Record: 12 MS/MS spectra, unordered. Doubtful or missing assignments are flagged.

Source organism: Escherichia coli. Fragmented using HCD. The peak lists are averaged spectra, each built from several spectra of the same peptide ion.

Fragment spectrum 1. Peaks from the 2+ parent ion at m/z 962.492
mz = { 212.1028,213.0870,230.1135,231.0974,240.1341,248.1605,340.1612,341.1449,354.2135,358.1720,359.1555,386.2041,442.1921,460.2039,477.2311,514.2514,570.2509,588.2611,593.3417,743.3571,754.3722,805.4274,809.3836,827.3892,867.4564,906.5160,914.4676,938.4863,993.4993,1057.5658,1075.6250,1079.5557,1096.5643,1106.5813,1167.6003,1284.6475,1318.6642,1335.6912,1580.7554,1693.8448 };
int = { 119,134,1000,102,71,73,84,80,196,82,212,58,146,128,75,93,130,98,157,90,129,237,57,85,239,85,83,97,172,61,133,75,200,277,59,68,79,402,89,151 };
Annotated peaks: 248.1605 y_2 +TK | 593.3417 y_5 +VTI(diox) | 386.2041 b_5 | 1079.5557 b_11 | 240.1341 b_3-H2O
Proposed peptide: ISGAGIQESHVHDVTI(diox)TK, 60%

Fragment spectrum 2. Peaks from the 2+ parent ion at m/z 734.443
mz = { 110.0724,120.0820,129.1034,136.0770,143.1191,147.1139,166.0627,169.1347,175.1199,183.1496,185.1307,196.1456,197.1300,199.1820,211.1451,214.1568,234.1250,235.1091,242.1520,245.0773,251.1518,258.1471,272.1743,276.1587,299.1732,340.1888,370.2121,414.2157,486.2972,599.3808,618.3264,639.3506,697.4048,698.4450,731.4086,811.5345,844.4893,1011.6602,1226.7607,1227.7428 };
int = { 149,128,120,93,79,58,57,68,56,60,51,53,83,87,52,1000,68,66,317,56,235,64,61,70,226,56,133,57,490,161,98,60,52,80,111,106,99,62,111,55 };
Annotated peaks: 147.1139 y_1 +K | 276.1587 y_2 +E | 486.2972 y_4 +PI | 599.3808 y_5 +L | 698.4450 y_6 +V | 811.5345 y_7 +L | 1011.6602 y_9 +SI | 242.1520 b_2 +(cam)-AL | 299.1732 b_3 +G | 370.2121 b_4 +A | 129.1034 y_1-H2O | 258.1471 y_2-H2O | 639.3506 b_7-H2O | 214.1568 a_2 | 183.1496 int(LP-CO) | 211.1451 int(LP) | 340.1888 int(PIE)
Proposed peptide: (cam)-ALGASSILVLPIEK, 99%
From protein: ATP phosphoribosyltransferase (hisG, P60757)
Order taken from the database: A1-L2, S6-I7, P11-I12

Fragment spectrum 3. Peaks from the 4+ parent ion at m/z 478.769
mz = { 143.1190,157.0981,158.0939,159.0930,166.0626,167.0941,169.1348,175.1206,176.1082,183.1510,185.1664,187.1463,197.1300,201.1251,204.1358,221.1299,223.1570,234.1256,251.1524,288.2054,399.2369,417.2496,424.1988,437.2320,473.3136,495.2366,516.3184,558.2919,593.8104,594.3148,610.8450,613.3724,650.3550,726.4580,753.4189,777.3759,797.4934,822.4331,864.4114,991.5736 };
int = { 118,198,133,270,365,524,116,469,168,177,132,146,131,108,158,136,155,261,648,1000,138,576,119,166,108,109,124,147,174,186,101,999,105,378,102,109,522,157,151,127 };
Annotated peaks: 175.1206 y_1 +R | 288.2054 y_2 +I | 417.2496 y_3 +E | 516.3184 y_4 +V | 613.3724 y_5 +P | 726.4580 y_6 +L | 797.4934 y_7 +A | 991.5736 y_8 +H(cam) | 610.8450 y_11++ +SAA | 753.4189 y_13++ +WV | 157.0981 b_2 +GV | 558.2919 b_10++ | 593.8104 b_11++ +A | 650.3550 b_12++ +L | 158.0939 y_1-NH3 | 399.2369 y_3-H2O | 169.1348 int(PV-CO) | 197.1300 int(PV) | 223.1570 int(IH-CO) | 251.1524 int(IH) | 424.1988 int(SAAH(cam)) | 437.2320 int(IHW) | 159.0930 immonium W | 594.3148 b_11++ isotope
Proposed peptide: GVIHWVSAAH(cam)ALPVEIR, 98%
From protein: Glutamine--tRNA ligase (glnS, P00962)
Order taken from the database: G1-V2, I3-H4, W5-V6, S7-A9

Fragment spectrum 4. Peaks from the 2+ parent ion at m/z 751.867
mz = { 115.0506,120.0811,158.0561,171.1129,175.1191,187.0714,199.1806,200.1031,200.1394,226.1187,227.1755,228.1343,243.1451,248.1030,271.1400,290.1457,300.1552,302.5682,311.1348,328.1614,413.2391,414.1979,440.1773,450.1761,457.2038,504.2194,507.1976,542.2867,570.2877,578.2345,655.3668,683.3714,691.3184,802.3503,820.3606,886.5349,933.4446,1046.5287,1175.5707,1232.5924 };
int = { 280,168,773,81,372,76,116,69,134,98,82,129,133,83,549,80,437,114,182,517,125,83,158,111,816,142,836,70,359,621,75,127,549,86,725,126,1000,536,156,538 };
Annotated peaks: 175.1191 y_1 +R | 290.1457 y_2 +D | 450.1761 y_3 +C(cam) | 507.1976 y_4 +G | 578.2345 y_5 +A | 691.3184 y_6 +L | 820.3606 y_7 +E | 933.4446 y_8 +L | 1046.5287 y_9 +I | 1175.5707 y_10 +E | 1232.5924 y_11 +G | 158.0561 b_1 +(carb)-N | 271.1400 b_2 +I | 328.1614 b_3 +G | 457.2038 b_4 +E | 570.2877 b_5 +I | 683.3714 b_6 +L | 802.3503 y_7-H2O | 311.1348 b_3-NH3 | 440.1773 b_4-NH3 | 243.1451 a_2 | 542.2867 a_5 | 171.1129 int(IG) | 187.0714 int(GE) | 199.1806 int(IL-CO) | 227.1755 int(IL) | 300.1552 int(IGE) | 413.2391 int(IGEI)
Proposed peptide: (carb)-NIGEILELAGC(cam)DR, 99%
From protein: Transaldolase B (talB, P0A870)
Order taken from the database: none

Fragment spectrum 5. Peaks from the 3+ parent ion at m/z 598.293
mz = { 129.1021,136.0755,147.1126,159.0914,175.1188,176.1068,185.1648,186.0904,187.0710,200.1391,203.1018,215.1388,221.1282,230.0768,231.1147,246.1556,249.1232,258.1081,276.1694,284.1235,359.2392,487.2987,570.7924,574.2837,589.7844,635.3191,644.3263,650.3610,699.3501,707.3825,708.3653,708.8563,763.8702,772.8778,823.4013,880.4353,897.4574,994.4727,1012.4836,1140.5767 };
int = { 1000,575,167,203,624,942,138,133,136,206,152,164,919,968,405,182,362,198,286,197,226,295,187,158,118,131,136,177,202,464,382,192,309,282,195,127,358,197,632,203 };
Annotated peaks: 175.1188 y_1 +R | 246.1556 y_2 +A | 359.2392 y_3 +L | 487.2987 y_4 +Q | 650.3610 y_5 +Y | 707.3825 y_6 +G | 897.4574 y_7 +W(kyn) | 1012.4836 y_8 +D | 1140.5767 y_9 +K | 570.7924 y_9++ | 644.3263 y_10++ +F | 772.8778 y_13++ +EGA | 823.4013 y_14++ +T | 249.1232 b_2 +FT | 880.4353 y_7-NH3 | 994.4727 y_8-H2O | 635.3191 y_10-H2O++ | 699.3501 y_12-H2O++ | 763.8702 y_13-H2O++ | 231.1147 b_2-H2O | 221.1282 a_2 | 187.0710 int(EG) | 258.1081 int(EGA) | 276.1694 int(FK) | 136.0755 immonium Y | 159.0914 immonium W
Proposed peptide: FTEGAFKDW(kyn)GYQLAR, 99%
From protein: Isocitrate dehydrogenase [NADP] (icd, P08200)
Order taken from the database: E3-A5

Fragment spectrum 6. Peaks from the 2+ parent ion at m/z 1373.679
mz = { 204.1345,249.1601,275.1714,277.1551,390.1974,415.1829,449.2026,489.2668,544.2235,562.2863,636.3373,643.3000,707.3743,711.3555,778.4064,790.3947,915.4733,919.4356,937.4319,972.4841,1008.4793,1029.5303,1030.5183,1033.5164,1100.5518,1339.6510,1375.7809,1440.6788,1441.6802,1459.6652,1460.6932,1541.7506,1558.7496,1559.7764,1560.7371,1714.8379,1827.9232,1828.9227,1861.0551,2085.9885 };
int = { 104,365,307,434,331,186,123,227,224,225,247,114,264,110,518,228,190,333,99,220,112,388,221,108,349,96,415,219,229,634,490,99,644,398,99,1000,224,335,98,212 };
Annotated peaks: 204.1345 y_2 +GK | 275.1714 y_3 +A | 390.1974 y_4 +D | 489.2668 y_5 +V | 636.3373 y_6 +F | 707.3743 y_7 +A | 778.4064 y_8 +A | 915.4733 y_9 +H | 972.4841 y_10 +G | 1029.5303 y_11 +G | 1100.5518 y_12 +A | 1459.6652 y_15 +CQQ | 1558.7496 y_16 +V | 1714.8379 y_18 +GV | 1827.9232 y_19 +I | 2085.9885 y_21 +EE | 277.1551 b_2 +YL | 790.3947 b_7 | 919.4356 b_8 +E | 1339.6510 y_14-NH3 | 1441.6802 y_15-H2O | 249.1601 a_2 | 415.1829 int(DGLE) | 1030.5183 y_11 isotope | 1559.7764 y_16 isotope | 1828.9227 y_19 isotope
Proposed peptide: YLVDGLEEIGVVCQQAGGHAAFVDAGK, 99%
From protein: Tryptophanase (tnaA, P0A853)
Order taken from the database: Y1-L2, V3-L6, G10-V11, C13-Q15, G26-K27

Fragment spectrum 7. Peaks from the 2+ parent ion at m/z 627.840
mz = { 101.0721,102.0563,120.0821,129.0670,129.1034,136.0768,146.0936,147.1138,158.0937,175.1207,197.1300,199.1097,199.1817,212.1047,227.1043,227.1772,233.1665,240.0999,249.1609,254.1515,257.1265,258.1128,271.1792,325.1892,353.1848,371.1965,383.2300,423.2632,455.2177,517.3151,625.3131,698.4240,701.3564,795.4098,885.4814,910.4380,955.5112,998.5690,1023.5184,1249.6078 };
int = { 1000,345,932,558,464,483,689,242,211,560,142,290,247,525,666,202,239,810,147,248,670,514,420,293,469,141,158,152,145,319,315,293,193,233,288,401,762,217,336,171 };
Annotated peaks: 147.1138 y_1 +K | 423.2632 y_3 +YI | 701.3564 y_5 +YD | 885.4814 y_7 +AI | 998.5690 y_8 +L | 129.0670 b_1 +(cam)-A | 257.1265 b_2 +Q | 129.1034 y_1-H2O | 240.0999 b_2-NH3 | 353.1848 b_3-NH3 | 101.0721 a_1 | 136.0768 immonium Y
Proposed peptide: (cam)-AQLAIYDYIK, 99%
From protein: Polyphosphate kinase (ppk, P0A7B1)
Order taken from the database: A4-I5, Y6-D7, Y8-I9

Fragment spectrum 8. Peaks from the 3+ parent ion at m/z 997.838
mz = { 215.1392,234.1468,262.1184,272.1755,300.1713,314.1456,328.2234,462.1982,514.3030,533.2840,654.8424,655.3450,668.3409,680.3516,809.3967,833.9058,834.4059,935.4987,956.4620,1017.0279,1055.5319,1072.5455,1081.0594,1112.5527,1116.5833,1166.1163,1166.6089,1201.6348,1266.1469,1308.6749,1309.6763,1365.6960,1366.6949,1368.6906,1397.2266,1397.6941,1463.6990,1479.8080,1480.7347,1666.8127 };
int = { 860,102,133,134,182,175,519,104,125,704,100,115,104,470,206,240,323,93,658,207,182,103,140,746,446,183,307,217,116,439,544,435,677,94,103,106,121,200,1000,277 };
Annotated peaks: 234.1468 y_2 +SK | 1479.8080 y_13 | 935.4987 y_16++ +QFD | 1017.0279 y_17++ +Y | 1081.0594 y_18++ +Q | 1116.5833 y_19++ +A | 1166.1163 y_20++ +V | 1201.6348 y_21++ +A | 1266.1469 y_22++ +E | 314.1456 b_3 +AQN | 1072.5455 y_18-NH3++ | 1166.6089 y_20++ isotope
Proposed peptide: AQNFEAVAQYQFDFGLRPSLAYLQSK, 90%
Order taken from the database: A1-N3, Q11-D13, F14-Q24, S25-K26

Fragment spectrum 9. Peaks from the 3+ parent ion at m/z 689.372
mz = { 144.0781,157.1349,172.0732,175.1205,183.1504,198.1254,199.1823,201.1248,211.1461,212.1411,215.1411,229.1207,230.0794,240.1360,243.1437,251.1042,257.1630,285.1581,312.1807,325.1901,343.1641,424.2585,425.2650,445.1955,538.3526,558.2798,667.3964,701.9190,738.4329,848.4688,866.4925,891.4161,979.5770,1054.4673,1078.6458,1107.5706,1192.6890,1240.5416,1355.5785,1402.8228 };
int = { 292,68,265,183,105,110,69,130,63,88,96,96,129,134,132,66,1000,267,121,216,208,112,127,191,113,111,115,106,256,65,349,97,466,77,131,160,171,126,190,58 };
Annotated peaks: 175.1205 y_1 +R | 312.1807 y_2 +H | 425.2650 y_3 +L | 538.3526 y_4 +L | 667.3964 y_5 +E | 738.4329 y_6 +A | 866.4925 y_7 +Q | 979.5770 y_8 +L | 1078.6458 y_9 +V | 1192.6890 y_10 +N | 1402.8228 y_12 +PL | 701.9190 y_12++ | 172.0732 b_1 +(cam)-N | 285.1581 b_2 +I | 144.0781 a_1 | 257.1630 a_2 | 183.1504 int(PL-CO) | 211.1461 int(PL) | 325.1901 int(PLN) | 424.2585 int(PLNV)
Proposed peptide: (cam)-NIYTDPLNVLQAELLHR, 99%
From protein: Phosphoenolpyruvate carboxylase (ppc, P00864)
Order taken from the database: Y3-D5, P6-L7

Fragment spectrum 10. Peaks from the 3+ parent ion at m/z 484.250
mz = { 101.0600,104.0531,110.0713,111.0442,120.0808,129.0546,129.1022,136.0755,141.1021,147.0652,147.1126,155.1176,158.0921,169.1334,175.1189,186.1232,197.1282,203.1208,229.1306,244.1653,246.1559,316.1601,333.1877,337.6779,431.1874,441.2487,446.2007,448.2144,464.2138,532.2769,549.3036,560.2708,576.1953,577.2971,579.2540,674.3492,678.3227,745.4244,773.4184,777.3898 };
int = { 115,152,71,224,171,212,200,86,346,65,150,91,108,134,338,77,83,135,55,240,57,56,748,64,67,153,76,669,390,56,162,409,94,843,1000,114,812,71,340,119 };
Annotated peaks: 175.1189 y_1 +R | 246.1559 y_2 +A | 333.1877 y_3 +S | 448.2144 y_4 +D | 579.2540 y_5 +M | 678.3227 y_6 +V | 777.3898 y_7 +V | 464.2138 b_3 +KY(cam)D | 577.2971 b_4 +I | 674.3492 b_5 +P | 337.6779 b_5++ | 773.4184 b_6 +V | 158.0921 y_1-NH3 | 229.1306 y_2-NH3 | 316.1601 y_3-NH3 | 431.1874 y_4-NH3 | 446.2007 b_3-H2O | 560.2708 b_4-NH3 | 549.3036 a_4 | 745.4244 a_6 | 169.1334 int(PV-CO) | 197.1282 int(PV) | 104.0531 immonium M | 136.0755 immonium Y
Proposed peptide: KY(cam)DIPVVMDSAR, 99%
From protein: Tryptophanase (tnaA, P0A853)
Order taken from the database: K1-D3

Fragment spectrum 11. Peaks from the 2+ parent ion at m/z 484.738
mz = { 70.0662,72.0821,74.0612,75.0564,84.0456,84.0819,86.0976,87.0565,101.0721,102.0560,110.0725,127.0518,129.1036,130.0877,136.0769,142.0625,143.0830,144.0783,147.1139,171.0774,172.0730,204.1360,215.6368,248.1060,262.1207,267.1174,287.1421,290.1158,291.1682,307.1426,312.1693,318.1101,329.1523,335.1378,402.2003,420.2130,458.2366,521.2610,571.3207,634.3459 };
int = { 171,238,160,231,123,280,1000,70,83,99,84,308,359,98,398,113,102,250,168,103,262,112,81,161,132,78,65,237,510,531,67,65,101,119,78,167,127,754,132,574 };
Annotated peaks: 147.1139 y_1 +K | 204.1360 y_2 +G | 291.1682 y_3 +S | 420.2130 y_4 +E | 521.2610 y_5 +T | 634.3459 y_6 +I | 172.0730 b_1 +(cam)-N | 335.1378 b_2 +Y | 129.1036 y_1-H2O | 130.0877 y_1-NH3 | 402.2003 y_4-H2O | 318.1101 b_2-NH3 | 144.0783 a_1 | 307.1426 a_2 | 74.0612 immonium T | 84.0456 immonium E-H2O | 84.0819 immonium K-NH3 | 86.0976 immonium L/I | 87.0565 immonium N | 102.0560 immonium E | 136.0769 immonium Y
Proposed peptide: (cam)-NYITESGK, 99%
From protein: Small ribosomal subunit protein bS18 (rpsR, P0A7T7)
Order taken from the database: none

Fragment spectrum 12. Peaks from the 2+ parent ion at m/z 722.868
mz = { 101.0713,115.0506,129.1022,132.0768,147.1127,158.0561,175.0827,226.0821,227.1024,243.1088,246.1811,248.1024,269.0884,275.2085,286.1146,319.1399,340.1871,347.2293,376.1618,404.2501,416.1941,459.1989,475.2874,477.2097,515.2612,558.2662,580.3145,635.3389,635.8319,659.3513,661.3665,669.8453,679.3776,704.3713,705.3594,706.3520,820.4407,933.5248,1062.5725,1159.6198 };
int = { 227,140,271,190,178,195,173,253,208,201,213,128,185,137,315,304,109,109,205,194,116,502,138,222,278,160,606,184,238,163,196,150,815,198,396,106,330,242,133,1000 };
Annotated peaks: 147.1127 y_1 +K | 275.2085 y_2 +K | 820.4407 y_7 | 933.5248 y_8 +L | 1062.5725 y_9 +E | 1159.6198 y_10 +P | 580.3145 y_10++ | 158.0561 b_1 +(carb)-N | 286.1146 b_2 +Q | 129.1022 y_1-H2O | 635.3389 y_11-H2O++ | 635.8319 y_11-NH3++ | 269.0884 b_2-NH3 | 340.1871 int(PEL) | 101.0713 immonium Q
Proposed peptide: (carb)-NQPELSEDTIKK, 99%
From protein: Phosphoenolpyruvate carboxylase (ppc, P00864)
Order taken from the database: S6-I10